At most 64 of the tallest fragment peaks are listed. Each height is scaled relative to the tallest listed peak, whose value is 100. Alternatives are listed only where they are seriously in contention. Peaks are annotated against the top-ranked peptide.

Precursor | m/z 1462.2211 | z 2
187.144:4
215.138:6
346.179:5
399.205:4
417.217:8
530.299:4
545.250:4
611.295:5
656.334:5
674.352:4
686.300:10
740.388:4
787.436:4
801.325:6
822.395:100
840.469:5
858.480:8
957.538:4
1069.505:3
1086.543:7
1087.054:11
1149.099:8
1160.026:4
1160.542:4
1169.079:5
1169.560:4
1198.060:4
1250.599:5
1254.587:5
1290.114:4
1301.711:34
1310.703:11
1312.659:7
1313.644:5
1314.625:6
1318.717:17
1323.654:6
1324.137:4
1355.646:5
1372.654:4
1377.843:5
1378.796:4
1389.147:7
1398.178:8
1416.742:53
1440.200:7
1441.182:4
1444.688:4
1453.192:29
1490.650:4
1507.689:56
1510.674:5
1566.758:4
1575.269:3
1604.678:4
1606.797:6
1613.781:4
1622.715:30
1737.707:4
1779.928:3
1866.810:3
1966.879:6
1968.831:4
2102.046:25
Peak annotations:
a2: 187.144
b2: 215.138
b3: 346.179
b4-H2O: 399.205
b4: 417.217
b5: 530.299
int(PNWF): 545.250
y4: 611.295
b7: 674.352
b8: 787.436
y6: 822.395
b9-H2O: 840.469
b9: 858.480
b10: 957.538
y20-NH3++: 1160.542
b13: 1301.711
b24-H2O++: 1314.625
b25++: 1389.147
b14: 1416.742
y12-NH3: 1490.650
y12: 1507.689
y13: 1622.715
y16: 1966.879
b20: 2102.046
Peptide call: TLMALGSLAVTKN(deam)DGHYRGDPNWFMK (prob. 0.99)
Modified residues: deamidation on N13
Formula: C130H199N35O38S2
Calculated mass: 2922.4157 Da
Error: +4.1 ppm
Matched intensity: 61%
Species: Homo sapiens
Observed mass: 2922.428 Da
Residues whose order the peaks leave open: T1-L2, G6-S7, T11-N13, G15-D20, P21-N22, W23-M25

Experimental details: Species: Homo sapiens. Conditions of this sample: material: FFPE prostate tissue; extract: whole cell protein extract; method: super-SILAC spike-in, SAX fractionation, Q Exactive. Proteolytic enzyme: trypsin. How were the ions fragmented? By HCD.